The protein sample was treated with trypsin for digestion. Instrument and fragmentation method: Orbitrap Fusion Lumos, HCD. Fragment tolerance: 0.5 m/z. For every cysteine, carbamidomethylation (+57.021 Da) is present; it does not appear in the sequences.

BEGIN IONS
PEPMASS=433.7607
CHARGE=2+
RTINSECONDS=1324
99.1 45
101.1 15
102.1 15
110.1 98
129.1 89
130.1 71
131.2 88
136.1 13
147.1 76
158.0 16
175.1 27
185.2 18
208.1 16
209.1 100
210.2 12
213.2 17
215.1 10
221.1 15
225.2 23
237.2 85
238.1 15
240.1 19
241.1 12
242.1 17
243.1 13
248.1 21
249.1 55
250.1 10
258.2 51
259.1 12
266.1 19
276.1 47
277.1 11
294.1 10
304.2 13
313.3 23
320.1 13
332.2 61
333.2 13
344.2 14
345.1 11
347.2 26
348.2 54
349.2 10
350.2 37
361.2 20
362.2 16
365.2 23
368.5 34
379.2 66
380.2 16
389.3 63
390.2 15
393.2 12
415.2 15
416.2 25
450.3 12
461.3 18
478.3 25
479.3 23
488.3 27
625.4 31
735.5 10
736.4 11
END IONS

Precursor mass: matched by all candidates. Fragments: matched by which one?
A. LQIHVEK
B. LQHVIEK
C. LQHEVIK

Result: B, LQHVIEK.

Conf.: 0.99
Ions assigned: 147.1 [y1], 276.1 [y2], 389.3 [y3], 488.3 [y4], 625.4 [y5], 313.3 [y5++], 242.1 [b2], 379.2 [b3], 478.3 [b4], 129.1 [y1-H2O], 736.4 [y6-NH3], 225.2 [b2-NH3], 361.2 [b3-H2O], 461.3 [b4-NH3], 110.1 [imm H], 380.2 [b3 isotope], 390.2 [y3 isotope]